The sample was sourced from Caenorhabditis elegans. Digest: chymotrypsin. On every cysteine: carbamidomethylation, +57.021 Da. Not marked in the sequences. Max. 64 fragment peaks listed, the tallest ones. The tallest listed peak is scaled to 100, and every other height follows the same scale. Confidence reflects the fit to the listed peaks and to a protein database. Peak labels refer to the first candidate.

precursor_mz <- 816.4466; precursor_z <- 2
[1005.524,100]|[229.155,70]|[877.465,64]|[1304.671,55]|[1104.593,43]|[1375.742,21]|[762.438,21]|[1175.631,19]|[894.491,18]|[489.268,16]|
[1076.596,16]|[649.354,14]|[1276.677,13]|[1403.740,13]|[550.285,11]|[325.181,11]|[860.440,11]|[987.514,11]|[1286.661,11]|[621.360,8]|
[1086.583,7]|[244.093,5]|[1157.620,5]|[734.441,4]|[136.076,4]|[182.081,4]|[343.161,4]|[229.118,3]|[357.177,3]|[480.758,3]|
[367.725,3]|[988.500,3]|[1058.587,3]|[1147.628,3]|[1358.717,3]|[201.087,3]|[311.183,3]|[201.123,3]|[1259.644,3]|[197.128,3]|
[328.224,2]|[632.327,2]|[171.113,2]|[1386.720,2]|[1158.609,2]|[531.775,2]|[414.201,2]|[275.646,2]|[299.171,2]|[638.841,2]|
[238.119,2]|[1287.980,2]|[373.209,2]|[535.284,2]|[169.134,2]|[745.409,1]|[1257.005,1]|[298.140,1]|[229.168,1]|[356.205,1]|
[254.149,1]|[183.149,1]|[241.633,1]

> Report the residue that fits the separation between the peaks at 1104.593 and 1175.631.
The distance between the peaks is 71.038, which fits the residue mass of alanine (A), 71.037.

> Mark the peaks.
  169.134 internal-VP-CO
  171.113 internal-VA
  197.128 internal-VP
  201.087 internal-AE
  201.123 internal-ID-CO
  229.118 internal-ID
  229.155 y2
  244.093 internal-DQ
  299.171 internal-QVA
  328.224 y3
  343.161 internal-DQV
  356.205 b3
  357.177 internal-IDQ
  373.209 b7-NH3++
  414.201 internal-DQVA
  550.285 b5
  621.360 a6
  632.327 b6-NH3
  649.354 b6
  734.441 a7
  745.409 b7-NH3
  762.438 b7
  860.440 b8-NH3
  877.465 b8
  987.514 b9-H2O
  988.500 b9-NH3
  1005.524 b9
  1076.596 a10
  1086.583 b10-H2O
  1104.593 b10
  1147.628 a11
  1157.620 b11-H2O
  1158.609 b11-NH3
  1175.631 b11
  1276.677 a12
  1286.661 b12-H2O
  1304.671 b12
  1375.742 a13
  1386.720 b13-NH3
  1403.740 b13

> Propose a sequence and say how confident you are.
- QARGHVIDQVAEVPL | 99%

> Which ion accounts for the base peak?
Peak m/z 1005.524 -> b9: the first 9 residues (QARGHVIDQ), charge 1+.

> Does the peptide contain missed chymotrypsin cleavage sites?
None.

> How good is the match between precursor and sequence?
Computed m/z 816.4468, giving -0.3 ppm error.

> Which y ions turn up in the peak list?
y2 and y3.